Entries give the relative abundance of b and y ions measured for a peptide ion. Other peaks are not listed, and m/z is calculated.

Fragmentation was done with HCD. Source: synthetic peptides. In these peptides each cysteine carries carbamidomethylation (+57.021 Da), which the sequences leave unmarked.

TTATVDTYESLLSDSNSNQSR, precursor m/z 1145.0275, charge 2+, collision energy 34
1815.799 : 3515 [y16+]
1700.772 : 1880 [y15+]
1599.724 : 3105 [y14+]
1436.661 : 5190 [y13+]
1307.619 : 8510 [y12+]
1220.587 : 2661 [y11+]
1107.503 : 7968 [y10+]
994.418 : 9999 [y9+]
908.403 : 1302 [y16++]
907.386 : 3679 [y8+]
792.359 : 7504 [y7+]
654.313 : 879 [y12++]
591.284 : 1539 [y5+]
504.252 : 1020 [y4+]
390.210 : 825 [y3+]
375.187 : 1367 [b4+]
274.140 : 1472 [b3+]
262.151 : 1554 [y2+]
203.103 : 2164 [b2+]
175.119 : 2810 [y1+]

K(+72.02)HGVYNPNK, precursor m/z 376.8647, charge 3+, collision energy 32
771.378 : 445 [b6+]
734.383 : 25 [y6+]
657.336 : 2173 [b5+]
635.315 : 565 [y5+]
494.272 : 7592 [b4+]
472.251 : 3562 [y4+]
396.206 : 2497 [y7++]
395.204 : 3083 [b3+]
358.208 : 9999 [y3+]
338.182 : 3928 [b2+]
329.171 : 48 [b5++]
318.161 : 331 [y5++]
261.156 : 3152 [y2+]
247.640 : 89 [b4++]
236.629 : 143 [y4++]
179.608 : 2754 [y3++]
169.595 : 290 [b2++]
147.113 : 3054 [y1+]

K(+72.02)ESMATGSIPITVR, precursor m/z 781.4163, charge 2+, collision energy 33
1361.709 : 1442 [y13+]
1232.667 : 9999 [y12+]
1145.635 : 3342 [y11+]
1074.514 : 313 [b10+]
1014.594 : 8183 [y10+]
943.557 : 9096 [y9+]
842.509 : 6713 [y8+]
785.488 : 1627 [y7+]
698.456 : 1257 [y6+]
694.361 : 240 [b13++]
619.276 : 490 [b5+]
585.372 : 8568 [y5+]
548.238 : 491 [b4+]
488.319 : 306 [y4+]
417.198 : 7143 [b3+]
393.248 : 140 [y7++]
375.235 : 1009 [y3+]
330.166 : 5170 [b2+]
274.187 : 380 [y2+]
175.119 : 2780 [y1+]

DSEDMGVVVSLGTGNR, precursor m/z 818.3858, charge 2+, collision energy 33
1304.663 : 1103 [y13+]
1189.636 : 1210 [y12+]
1058.595 : 6659 [y11+]
1001.574 : 1974 [y10+]
902.505 : 9999 [y9+]
833.335 : 250 [b8+]
803.437 : 6523 [y8+]
734.266 : 1283 [b7+]
704.369 : 6225 [y7+]
635.198 : 1413 [b6+]
617.337 : 1741 [y6+]
578.176 : 410 [b5+]
504.252 : 2861 [y5+]
447.231 : 674 [y4+]
447.136 : 2379 [b4+]
346.183 : 592 [y3+]
332.109 : 1312 [b3+]
289.162 : 182 [y2+]
203.066 : 1219 [b2+]
175.119 : 915 [y1+]

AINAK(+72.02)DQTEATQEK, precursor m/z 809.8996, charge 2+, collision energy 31
1434.671 : 1479 [y12+]
1343.644 : 10 [b12+]
1320.628 : 2319 [y11+]
1249.591 : 4895 [y10+]
1215.585 : 21 [b11+]
1114.537 : 33 [b10+]
1049.475 : 9999 [y9+]
1043.500 : 74 [b9+]
934.448 : 2893 [y8+]
914.458 : 100 [b8+]
813.410 : 268 [b7+]
806.389 : 3703 [y7+]
774.381 : 560 [y13++]
717.839 : 277 [y12++]
705.341 : 2378 [y6+]
685.352 : 488 [b6+]
660.818 : 422 [y11++]
625.299 : 1096 [y10++]
576.299 : 4751 [y5+]
570.325 : 1345 [b5+]
525.241 : 64 [y9++]
505.262 : 4279 [y4+]
404.214 : 2174 [y3+]
403.698 : 22 [y7++]
370.208 : 4004 [b4+]
299.171 : 8832 [b3+]
276.155 : 2254 [y2+]
185.128 : 6581 [b2+]
147.113 : 1514 [y1+]

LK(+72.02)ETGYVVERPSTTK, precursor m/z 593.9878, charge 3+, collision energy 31
1466.749 : 33 [y13+]
1337.706 : 527 [y12+]
1236.658 : 1100 [y11+]
1179.637 : 247 [y10+]
1016.573 : 1782 [y9+]
962.519 : 70 [b8+]
917.505 : 2380 [y8+]
863.451 : 142 [b7+]
833.936 : 2798 [y14++]
818.437 : 1492 [y7+]
817.425 : 35 [b14++]
764.383 : 145 [b6+]
733.878 : 9999 [y13++]
716.378 : 611 [b12++]
689.394 : 628 [y6+]
672.862 : 50 [b11++]
669.357 : 3955 [y12++]
618.833 : 1367 [y11++]
601.319 : 129 [b5+]
590.322 : 662 [y10++]
544.298 : 537 [b4+]
533.293 : 751 [y5+]
459.256 : 424 [y8++]
443.250 : 825 [b3+]
436.240 : 81 [y4+]
432.229 : 103 [b7++]
409.722 : 55 [y7++]
349.208 : 204 [y3+]
345.201 : 225 [y6++]
314.207 : 4248 [b2+]
248.160 : 917 [y2+]
147.113 : 2181 [y1+]

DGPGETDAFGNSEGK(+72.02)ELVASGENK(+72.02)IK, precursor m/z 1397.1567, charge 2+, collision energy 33
1903.961 : 1189 [y17+]
1732.896 : 1024 [y15+]
1516.822 : 1786 [y13+]
1259.684 : 1169 [y11+]
1130.642 : 2854 [y10+]
1017.557 : 3974 [y9+]
918.489 : 9999 [y8+]
890.353 : 1313 [b9+]
847.452 : 5307 [y7+]
760.420 : 3637 [y6+]
743.284 : 1681 [b8+]
672.247 : 1136 [b7+]
574.356 : 2807 [y4+]
557.220 : 887 [b6+]
460.313 : 1732 [y3+]
456.173 : 1571 [b5+]
327.130 : 684 [b4+]
260.197 : 843 [y2+]
147.113 : 500 [y1+]

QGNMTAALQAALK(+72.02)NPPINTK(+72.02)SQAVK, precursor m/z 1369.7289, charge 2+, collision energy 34
1370.710 : 749 [b13+]
1368.748 : 1960 [y12+]
1254.705 : 9999 [y11+]
1157.652 : 1484 [y10+]
947.516 : 1041 [y8+]
833.473 : 796 [y7+]
732.425 : 715 [y6+]
674.293 : 458 [b7+]
532.309 : 763 [y5+]
317.218 : 484 [y3+]
300.130 : 504 [b3+]
147.113 : 475 [y1+]

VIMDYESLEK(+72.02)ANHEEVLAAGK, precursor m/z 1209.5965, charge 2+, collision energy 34
1860.832 : 1982 [b15+]
1796.902 : 1802 [y16+]
1667.860 : 2234 [y15+]
1467.744 : 2749 [y13+]
1338.701 : 2776 [y12+]
1138.585 : 4709 [y11+]
1067.548 : 2937 [y10+]
953.505 : 2151 [y9+]
816.446 : 1885 [y8+]
751.333 : 1743 [b6+]
687.404 : 1938 [y7+]
558.361 : 2276 [y6+]
459.293 : 3484 [y5+]
459.227 : 3921 [b4+]
346.208 : 8847 [y4+]
275.171 : 8183 [y3+]
213.160 : 9999 [b2+]
204.134 : 7294 [y2+]
147.113 : 2337 [y1+]

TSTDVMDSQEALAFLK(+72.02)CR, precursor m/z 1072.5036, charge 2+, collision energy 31
1496.657 : 121 [b14+]
1278.552 : 498 [b12+]
1165.468 : 134 [b11+]
1094.431 : 580 [b10+]
965.388 : 226 [b9+]
927.940 : 243 [y15++]
750.297 : 551 [b7+]
635.271 : 669 [b6+]
535.266 : 117 [y3+]
504.230 : 2834 [b5+]
405.162 : 9999 [b4+]
290.135 : 639 [b3+]
189.087 : 2378 [b2+]
175.119 : 2341 [y1+]

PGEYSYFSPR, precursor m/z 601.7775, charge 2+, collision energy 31
1105.495 : 9804 [y9+]
1048.473 : 4426 [y8+]
919.431 : 5722 [y7+]
844.351 : 250 [b7+]
756.367 : 9267 [y6+]
669.336 : 3278 [y5+]
553.251 : 133 [y9++]
534.219 : 65 [b5+]
506.272 : 4633 [y4+]
460.219 : 113 [y7++]
447.187 : 2130 [b4+]
359.204 : 4438 [y3+]
284.124 : 9979 [b3+]
272.172 : 3037 [y2+]
175.119 : 5815 [y1+]
155.081 : 9999 [b2+]

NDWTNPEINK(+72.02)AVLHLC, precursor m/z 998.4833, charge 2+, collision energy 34
712.381 : 925 [y6+]
517.204 : 3686 [b4+]
416.156 : 9999 [b3+]
230.077 : 8339 [b2+]